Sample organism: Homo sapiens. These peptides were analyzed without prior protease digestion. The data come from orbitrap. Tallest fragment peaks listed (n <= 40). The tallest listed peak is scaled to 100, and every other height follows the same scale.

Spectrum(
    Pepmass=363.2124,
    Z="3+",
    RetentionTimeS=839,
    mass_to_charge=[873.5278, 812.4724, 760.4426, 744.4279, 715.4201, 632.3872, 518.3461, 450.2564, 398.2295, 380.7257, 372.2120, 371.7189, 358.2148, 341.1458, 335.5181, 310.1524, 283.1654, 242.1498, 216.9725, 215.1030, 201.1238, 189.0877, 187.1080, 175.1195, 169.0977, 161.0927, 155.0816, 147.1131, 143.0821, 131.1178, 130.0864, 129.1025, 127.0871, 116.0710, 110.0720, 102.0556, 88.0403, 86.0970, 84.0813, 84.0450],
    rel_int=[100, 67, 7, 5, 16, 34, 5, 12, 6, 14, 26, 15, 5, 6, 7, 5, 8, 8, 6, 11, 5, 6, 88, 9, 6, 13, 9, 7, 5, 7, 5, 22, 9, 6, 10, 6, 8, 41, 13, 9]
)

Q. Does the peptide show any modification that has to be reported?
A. No modifications to list.

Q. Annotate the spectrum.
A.
y1	147.11
y4	518.35
y5	632.39
y6	760.44
y6++	380.73
y7	873.53
b2	215.10
y1-H2O	129.10
y1-NH3	130.09
y6-H2O++	371.72
y6-NH3++	372.21
a1	88.04
a2	187.11
int. IQ	242.15
immonium Q-NH3	84.05
immonium K-NH3	84.08
immonium L/I	86.10

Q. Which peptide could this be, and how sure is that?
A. DVIQNSKRK, 99%

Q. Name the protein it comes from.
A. Regulation of nuclear pre-mRNA domain-containing protein 1B (RPRD1B, Q9NQG5), residues 65 to 73; number of other genes with the same peptide: 1.

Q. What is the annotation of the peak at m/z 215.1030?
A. Ion: b2. m/z: 215.1030. Corresponds to the first 2 residues (DV), charge 1+.

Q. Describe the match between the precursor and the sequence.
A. The mass error is +0.7 ppm, as the calculated m/z is 363.2121.

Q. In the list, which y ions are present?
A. y1, y4, y5, y6 and y7.